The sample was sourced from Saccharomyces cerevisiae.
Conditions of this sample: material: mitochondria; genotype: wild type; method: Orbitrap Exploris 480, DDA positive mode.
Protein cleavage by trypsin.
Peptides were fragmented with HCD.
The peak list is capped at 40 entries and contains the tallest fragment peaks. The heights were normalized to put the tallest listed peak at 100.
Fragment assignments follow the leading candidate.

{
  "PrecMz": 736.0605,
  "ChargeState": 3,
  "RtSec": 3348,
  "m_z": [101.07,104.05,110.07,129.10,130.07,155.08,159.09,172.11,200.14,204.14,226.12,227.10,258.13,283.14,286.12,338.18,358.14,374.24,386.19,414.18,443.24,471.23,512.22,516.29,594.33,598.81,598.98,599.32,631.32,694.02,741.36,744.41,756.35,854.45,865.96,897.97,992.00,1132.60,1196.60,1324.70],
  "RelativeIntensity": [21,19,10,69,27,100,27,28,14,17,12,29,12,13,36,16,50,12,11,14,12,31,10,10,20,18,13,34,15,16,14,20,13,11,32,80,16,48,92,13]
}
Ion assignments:
443.24 → y3-NH3
101.07 → imm. Q
110.07 → imm. H
Best match: SLAPEVHQQISKQLADRER selected as M+1
Probability: 0.25
Alternative assignments: NLVSLIN[Deamidated]GHPYLEVAHVSSR (0.10); something unlisted (0.65)